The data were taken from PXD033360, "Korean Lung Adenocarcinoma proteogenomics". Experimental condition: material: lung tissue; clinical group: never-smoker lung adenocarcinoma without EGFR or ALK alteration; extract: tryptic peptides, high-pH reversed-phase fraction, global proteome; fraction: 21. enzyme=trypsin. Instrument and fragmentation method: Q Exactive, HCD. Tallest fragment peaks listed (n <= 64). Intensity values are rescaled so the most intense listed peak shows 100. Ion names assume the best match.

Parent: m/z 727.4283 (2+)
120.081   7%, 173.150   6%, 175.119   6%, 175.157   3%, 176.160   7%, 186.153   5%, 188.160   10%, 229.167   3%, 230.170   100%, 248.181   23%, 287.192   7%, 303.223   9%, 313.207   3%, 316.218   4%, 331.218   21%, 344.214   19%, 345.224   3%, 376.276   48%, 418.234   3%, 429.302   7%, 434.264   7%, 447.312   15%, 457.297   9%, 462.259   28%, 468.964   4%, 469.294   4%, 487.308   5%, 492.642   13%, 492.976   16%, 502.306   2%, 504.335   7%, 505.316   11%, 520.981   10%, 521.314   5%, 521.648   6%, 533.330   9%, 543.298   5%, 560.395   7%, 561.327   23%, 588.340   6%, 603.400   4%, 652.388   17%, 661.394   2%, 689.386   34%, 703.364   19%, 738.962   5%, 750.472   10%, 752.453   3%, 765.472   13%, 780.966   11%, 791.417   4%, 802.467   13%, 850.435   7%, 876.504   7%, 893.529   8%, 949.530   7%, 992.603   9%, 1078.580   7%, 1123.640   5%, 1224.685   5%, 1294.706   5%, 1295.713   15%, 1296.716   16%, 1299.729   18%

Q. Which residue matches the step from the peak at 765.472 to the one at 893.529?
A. The distance between the peaks is 128.057, which fits the residue mass of glutamine (Q), 128.059.

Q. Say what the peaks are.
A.
- y1, 376.28
- y2, 505.32
- y3, 652.39
- y4, 765.47
- y5, 893.53
- y6, 992.60
- y7, 1123.64
- b1, 331.22
- b2, 462.26
- b3, 561.33
- b4, 689.39
- b5, 802.47
- b6, 949.53
- b7, 1078.58
- y2-H2O, 487.31
- y5-NH3, 876.50
- a1, 303.22
- a2, 434.26
- a3, 533.33
- a4, 661.39
- imm F, 120.08
- tag ion, 230.17

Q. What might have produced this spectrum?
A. {"(tmt)-TMVQLFEK(tmt)": "almost certain"}

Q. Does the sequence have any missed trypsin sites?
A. None present.

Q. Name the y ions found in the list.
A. y1, y2, y3, y4, y5, y6 and y7.

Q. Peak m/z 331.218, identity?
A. What appears at m/z 331.218 is b1, namely the first residue (T), charge 1+.